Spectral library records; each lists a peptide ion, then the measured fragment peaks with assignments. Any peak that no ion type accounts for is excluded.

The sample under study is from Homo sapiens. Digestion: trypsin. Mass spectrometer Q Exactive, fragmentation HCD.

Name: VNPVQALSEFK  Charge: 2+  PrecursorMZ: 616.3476
86.0975:100 (L/I immonium) | 101.0722:12 (Q immonium) | 102.0565:17 (E immonium) | 120.0822:34 (F immonium) |
129.1035:12 (y1-18) | 130.0882:6 (y1-17) | 147.1147:15 (y1) | 186.1268:5 (a2) |
197.0938:9 (b2-17) | 214.1210:18 (b2) | 294.1887:9 (y2) | 509.7850:16 (y9^2+) |
694.3801:11 (y6) | 805.4150:11 (y7-17) | 822.4451:22 (y7) | 921.5083:8 (y8) |
1018.5657:25 (y9)
Estimated confidence: confident

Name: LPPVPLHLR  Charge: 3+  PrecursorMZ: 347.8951
86.0975:77 (L/I immonium) | 110.0730:13 (H immonium) | 169.1351:82 (internal PV-28) | 175.1217:15 (y1) |
183.1522:30 (a2) | 197.1291:26 (internal PV) | 211.1457:13 (b2) | 288.2061:9 (y2) |
310.1995:45 (y8^3+) | 318.2088:52 (y5^2+) | 391.2416:8 (internal PPVP) | 416.2646:11 (y7^2+) |
425.2699:14 (y3) | 464.7986:7 (y8^2+) | 635.4049:100 (y5)
Estimated confidence: confident

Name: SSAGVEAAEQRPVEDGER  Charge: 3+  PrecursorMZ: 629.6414
147.0786:18 (a2) | 157.0634:15 (b2-18) | 175.0730:15 (b2) | 175.1216:19 (y1) |
216.1015:7 (internal SAG) | 228.0979:16 (b3-18) | 229.1219:5 (internal VE) | 285.1268:7 (b4-18) |
303.1334:16 (b4) | 361.1878:25 (y3) | 384.1936:6 (b5-18) | 543.2806:16 (y9^2+) |
643.3197:21 (y11^2+) | 678.8401:46 (y12^2+) | 734.8496:12 (y13-17^2+) | 743.3639:100 (y13^2+) |
792.8989:20 (y14^2+) | 801.3994:12 (y7) | 821.4061:65 (y15^2+) | 856.9338:48 (y16^2+)
Estimated confidence: confident